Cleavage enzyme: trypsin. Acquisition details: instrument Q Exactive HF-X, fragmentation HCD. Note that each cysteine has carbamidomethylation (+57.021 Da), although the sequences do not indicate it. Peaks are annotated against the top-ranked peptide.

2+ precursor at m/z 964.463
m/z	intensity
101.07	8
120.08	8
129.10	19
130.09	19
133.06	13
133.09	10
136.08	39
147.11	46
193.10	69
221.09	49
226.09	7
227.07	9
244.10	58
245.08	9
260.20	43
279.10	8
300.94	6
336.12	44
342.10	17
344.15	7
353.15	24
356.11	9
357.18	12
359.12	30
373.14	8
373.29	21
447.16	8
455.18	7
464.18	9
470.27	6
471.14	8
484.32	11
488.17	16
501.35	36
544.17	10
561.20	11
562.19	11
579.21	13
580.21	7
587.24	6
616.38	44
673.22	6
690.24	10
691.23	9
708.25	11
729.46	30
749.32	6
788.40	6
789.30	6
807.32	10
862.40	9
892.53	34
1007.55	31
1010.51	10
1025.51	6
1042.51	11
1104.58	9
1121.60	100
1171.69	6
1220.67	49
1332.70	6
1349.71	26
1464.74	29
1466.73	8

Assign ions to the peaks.
147.11: y1 +K | 260.20: y2 +I | 373.29: y3 +I | 501.35: y4 +Q | 616.38: y5 +D | 729.46: y6 +L | 892.53: y7 +Y | 1007.55: y8 +D | 1121.60: y9 +N | 1220.67: y10 +V | 1349.71: y11 +E | 1464.74: y12 +D | 221.09: b2 +GY | 336.12: b3 +D | 464.18: b4 +Q | 579.21: b5 +D | 708.25: b6 +E | 807.32: b7 +V | 129.10: y1-H2O | 130.09: y1-NH3 | 484.32: y4-NH3 | 1332.70: y11-NH3 | 447.16: b4-NH3 | 561.20: b5-H2O | 562.19: b5-NH3 | 690.24: b6-H2O | 691.23: b6-NH3 | 193.10: a2 | 244.10: internal DQ | 279.10: internal YD | 344.15: internal DEV | 357.18: internal LDQ | 359.12: internal DQD | 373.14: internal QDE | 470.27: internal LDQI | 488.17: internal DQDE | 101.07: imm(Q) | 136.08: imm(Y)

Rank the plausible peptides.
GYDQDEVNDYLDQIIK
Confidence in the match: 0.99

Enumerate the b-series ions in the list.
b2, b3, b4, b5, b6 and b7.

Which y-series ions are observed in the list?
y1, y2, y3, y4, y5, y6, y7, y8, y9, y10, y11 and y12.

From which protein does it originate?
Arabinan synthesis protein (CKN69_12100, A0A2R8A1W9, Carnobacterium divergens), residues 19 to 34 (other genes whose proteins hold it: 2).